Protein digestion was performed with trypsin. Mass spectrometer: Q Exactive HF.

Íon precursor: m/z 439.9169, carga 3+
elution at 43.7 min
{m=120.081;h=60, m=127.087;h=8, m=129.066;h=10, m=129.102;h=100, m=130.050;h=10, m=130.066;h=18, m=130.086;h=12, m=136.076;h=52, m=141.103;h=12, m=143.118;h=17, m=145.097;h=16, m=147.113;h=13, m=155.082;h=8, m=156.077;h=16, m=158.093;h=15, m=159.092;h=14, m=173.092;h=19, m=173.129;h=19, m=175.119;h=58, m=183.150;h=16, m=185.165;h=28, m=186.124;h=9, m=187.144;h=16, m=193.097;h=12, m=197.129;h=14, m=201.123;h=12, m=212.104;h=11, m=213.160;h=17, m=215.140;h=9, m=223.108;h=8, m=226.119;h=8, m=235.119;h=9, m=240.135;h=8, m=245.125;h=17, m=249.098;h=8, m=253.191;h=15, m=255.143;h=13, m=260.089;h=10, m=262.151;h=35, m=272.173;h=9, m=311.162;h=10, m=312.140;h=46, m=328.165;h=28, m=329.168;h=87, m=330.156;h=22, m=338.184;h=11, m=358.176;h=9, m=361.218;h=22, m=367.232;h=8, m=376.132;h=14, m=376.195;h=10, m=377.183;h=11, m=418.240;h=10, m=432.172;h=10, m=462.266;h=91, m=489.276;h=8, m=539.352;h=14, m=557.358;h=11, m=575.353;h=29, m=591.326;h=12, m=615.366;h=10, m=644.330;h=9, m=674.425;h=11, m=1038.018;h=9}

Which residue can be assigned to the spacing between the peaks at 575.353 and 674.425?
Gap of 99.072 observed, consistent with residue mass 99.068 for valine (V).

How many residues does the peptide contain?
Residues: 13.

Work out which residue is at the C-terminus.
It is arginine (R).

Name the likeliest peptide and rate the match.
LVTASGDVITVSR (secure, 99%)

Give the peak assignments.
158.093 y1-NH3; 175.119 y1; 185.165 a2; 213.160 b2; 245.125 y2-NH3; 260.089 int(SGD); 262.151 y2; 361.218 y3; 367.232 b4-H2O; 462.266 y4; 575.353 y5; 644.330 b7; 674.425 y6

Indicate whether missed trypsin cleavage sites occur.
Zero missed sites.

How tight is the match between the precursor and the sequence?
Using the theoretical m/z of 439.9173, one obtains an error of -0.8 ppm.

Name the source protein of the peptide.
FAD-linked oxidoreductase fmqD (fmqD, Q4WLW6, Aspergillus fumigatus), residues 201 to 213.

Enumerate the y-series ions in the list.
y1, y2, y3, y4, y5 and y6.